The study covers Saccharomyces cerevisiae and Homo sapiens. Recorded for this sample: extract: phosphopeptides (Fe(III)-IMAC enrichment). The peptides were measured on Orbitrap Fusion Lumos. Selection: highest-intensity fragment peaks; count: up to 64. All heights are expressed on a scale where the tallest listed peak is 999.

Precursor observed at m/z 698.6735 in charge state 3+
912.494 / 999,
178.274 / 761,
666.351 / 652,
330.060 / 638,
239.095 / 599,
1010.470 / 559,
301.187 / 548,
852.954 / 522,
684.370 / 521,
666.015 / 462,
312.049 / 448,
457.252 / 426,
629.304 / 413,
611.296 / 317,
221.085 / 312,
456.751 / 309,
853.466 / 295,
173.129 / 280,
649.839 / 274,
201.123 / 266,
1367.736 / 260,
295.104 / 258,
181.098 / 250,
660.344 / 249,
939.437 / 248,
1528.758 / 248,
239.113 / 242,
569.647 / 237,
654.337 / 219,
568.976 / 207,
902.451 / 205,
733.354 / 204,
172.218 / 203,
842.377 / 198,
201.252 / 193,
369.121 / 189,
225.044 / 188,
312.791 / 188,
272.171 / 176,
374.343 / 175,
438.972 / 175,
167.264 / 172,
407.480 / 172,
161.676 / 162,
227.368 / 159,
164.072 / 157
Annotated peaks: none
Possible peptides: none found
Measured neutral mass: 2092.999 Da